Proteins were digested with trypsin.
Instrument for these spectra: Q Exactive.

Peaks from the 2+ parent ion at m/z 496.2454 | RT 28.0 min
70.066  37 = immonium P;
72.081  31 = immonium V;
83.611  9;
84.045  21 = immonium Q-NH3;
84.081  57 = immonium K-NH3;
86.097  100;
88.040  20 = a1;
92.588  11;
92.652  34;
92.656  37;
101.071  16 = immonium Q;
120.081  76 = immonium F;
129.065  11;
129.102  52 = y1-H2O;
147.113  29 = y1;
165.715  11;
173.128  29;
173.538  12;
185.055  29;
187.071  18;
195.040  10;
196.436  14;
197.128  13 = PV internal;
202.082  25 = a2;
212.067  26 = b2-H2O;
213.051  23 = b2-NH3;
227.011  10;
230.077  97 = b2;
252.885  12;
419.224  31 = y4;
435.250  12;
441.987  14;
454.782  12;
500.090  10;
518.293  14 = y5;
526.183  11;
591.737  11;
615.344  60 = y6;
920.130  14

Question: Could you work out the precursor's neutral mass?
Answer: Result 990.476 Da; calc: (m/z − 1.00728) × 2.

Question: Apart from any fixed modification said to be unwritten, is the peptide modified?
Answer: None.

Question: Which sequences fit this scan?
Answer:
1. DNFPVSGQK, 0.99

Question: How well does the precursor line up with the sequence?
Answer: The m/z should be 496.2458 in theory, so the error is -0.8 ppm.

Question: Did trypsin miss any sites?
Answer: Missed cleavages: none.

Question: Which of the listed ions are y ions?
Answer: y1, y4, y5 and y6.